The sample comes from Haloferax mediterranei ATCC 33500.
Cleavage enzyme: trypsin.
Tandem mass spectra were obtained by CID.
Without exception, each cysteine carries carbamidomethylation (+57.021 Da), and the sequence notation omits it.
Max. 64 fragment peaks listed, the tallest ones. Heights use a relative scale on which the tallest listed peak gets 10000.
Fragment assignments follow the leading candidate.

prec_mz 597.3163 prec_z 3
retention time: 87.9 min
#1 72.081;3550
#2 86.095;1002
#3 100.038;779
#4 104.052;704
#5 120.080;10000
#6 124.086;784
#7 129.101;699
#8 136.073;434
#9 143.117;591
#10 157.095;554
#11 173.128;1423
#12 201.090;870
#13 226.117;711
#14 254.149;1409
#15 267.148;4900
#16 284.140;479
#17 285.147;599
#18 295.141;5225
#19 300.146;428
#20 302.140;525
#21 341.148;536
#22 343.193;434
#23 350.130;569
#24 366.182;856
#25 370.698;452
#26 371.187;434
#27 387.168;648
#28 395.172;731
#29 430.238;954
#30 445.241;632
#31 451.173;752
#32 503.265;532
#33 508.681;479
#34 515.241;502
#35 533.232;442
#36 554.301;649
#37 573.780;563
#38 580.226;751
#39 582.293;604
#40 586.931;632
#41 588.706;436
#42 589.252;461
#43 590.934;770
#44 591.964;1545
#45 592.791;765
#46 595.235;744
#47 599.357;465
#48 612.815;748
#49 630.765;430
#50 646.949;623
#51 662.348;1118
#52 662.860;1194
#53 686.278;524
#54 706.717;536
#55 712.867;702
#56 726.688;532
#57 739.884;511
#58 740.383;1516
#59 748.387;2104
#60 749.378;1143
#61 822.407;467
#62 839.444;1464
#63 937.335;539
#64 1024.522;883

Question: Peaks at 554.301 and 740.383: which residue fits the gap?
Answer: The gap is 186.082, which matches tryptophan (W), residue mass 186.079.

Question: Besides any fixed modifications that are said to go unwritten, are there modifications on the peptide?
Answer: None to report.

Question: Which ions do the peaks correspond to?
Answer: 554.301 [y4]; 740.383 [y5]; 370.698 [y5++]; 839.444 [y6]; 1024.522 [y8]; 612.815 [y10++]; 662.348 [y11++]; 712.867 [y12++]; 748.387 [y13++]; 295.141 [b2]; 366.182 [b3]; 739.884 [y13-NH3++]; 267.148 [a2]; 72.081 [V immonium]; 86.095 [L/I immonium]; 120.080 [F immonium]

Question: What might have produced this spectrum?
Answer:
- FFATVAENAVWEHLR [probable]

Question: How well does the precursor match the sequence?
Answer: Referenced to the computed m/z of 597.3055, the error is +18.0 ppm.